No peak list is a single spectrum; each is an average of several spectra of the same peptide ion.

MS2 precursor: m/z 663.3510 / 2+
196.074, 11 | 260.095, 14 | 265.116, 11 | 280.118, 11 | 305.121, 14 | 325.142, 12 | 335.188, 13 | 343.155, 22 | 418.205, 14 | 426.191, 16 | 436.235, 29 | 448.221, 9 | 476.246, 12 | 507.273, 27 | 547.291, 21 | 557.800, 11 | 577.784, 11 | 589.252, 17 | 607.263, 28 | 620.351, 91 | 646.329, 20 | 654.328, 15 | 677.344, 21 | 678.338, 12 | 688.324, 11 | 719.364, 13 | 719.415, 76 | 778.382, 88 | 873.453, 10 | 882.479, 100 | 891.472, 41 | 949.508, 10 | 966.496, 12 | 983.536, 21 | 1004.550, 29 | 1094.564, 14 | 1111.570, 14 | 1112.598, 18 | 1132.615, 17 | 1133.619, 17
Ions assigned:
265.116 internal TY
325.142 b3-H2O
335.188 y3
343.155 b3
426.191 b4-H2O
436.235 y4
507.273 y5
547.291 y10-H2O^2+
589.252 b5-H2O
607.263 b5
620.351 y6
654.328 prec-H2O^2+
688.324 b6-H2O
719.415 y7
882.479 y8
966.496 y9-NH3
983.536 y9
1094.564 y10-NH3
1111.570 y10
Potential peptides:
  VN[Deamidated]QTYVIATSTK	0.85
  VNQ[Deamidated]TYVIATSTK	0.15
Mods: deamidation on N2
Chemical formula: C58H96N14O21
Theoretical neutral mass: 1324.6874 Da
Explained intensity: 58%
Residues the ladder does not order: V1-N2, S10-K12

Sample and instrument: Biological source: Zea mays. MS/MS fragmentation: CID.